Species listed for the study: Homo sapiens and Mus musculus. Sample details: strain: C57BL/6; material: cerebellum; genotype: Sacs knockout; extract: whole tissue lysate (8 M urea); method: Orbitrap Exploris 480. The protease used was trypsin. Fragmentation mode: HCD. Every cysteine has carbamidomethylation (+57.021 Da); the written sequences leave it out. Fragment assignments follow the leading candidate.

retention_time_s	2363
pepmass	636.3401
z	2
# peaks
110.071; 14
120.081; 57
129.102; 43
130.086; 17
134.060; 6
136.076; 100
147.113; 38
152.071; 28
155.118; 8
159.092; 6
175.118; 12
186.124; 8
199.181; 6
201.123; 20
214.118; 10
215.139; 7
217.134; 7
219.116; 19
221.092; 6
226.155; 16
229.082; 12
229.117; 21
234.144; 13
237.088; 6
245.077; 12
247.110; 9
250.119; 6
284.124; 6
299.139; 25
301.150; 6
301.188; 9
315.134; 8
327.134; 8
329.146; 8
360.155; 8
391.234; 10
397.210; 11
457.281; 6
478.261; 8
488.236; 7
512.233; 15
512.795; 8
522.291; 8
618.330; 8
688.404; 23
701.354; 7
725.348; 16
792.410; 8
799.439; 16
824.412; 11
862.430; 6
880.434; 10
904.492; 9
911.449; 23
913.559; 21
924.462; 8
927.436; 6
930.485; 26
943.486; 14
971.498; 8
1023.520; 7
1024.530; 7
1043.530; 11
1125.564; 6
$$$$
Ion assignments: [(147.113, "y1"), (301.188, "y3"), (799.439, "y7"), (930.485, "y8"), (522.291, "y9²⁺"), (229.117, "b2"), (971.498, "b8"), (1125.564, "b10"), (129.102, "y1-H2O"), (130.086, "y1-NH3"), (186.124, "y2-H2O"), (201.123, "a2")]
Proposed sequence: DLLMNDRLPGK
P(correct): 0.99
PTMs: none
Elemental formula: C54H94N16O17S
Calculated monoisotopic mass: 1270.6704 Da
Precursor mass error: -3.7 ppm
Backbone bonds with an ion: 5 of 10
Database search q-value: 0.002
Residues the ladder does not order: D1-L2, N5-L8, P9-G10